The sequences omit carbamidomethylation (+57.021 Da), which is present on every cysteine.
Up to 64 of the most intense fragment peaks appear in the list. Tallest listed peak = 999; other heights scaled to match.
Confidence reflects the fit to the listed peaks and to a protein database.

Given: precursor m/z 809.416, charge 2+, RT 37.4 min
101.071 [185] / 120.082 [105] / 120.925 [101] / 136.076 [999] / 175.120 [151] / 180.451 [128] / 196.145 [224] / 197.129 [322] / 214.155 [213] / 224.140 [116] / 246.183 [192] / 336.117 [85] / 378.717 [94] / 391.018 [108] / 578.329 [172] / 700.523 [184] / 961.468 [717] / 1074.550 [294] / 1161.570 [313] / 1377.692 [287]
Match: QLNTSIENQASSVAR [good, 90%]
Mods: none | Monoisotopic mass: 1616.8118 Da | Bonds covered: 4 of 14 | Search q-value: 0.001 | From protein: Methyl-accepting chemotaxis protein (HMPREF9195_00703, A0AA87TFD2) | Protein positions: 428-442 | Observed mass: 1616.817 Da | Order taken from the database: Q1-T4, E7-A14
Marked peaks: y_1 at 175.12, y_9 at 961.47, y_10 at 1074.55, y_11 at 1161.57, b_2-H2O at 224.14, a_1 at 101.07, a_2 at 214.16

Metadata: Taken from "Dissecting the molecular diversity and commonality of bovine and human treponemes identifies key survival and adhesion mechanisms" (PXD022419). Conditions of this sample: material: cell pellet. Enzymatic digestion was performed using trypsin. Mass spectrometer: Q Exactive.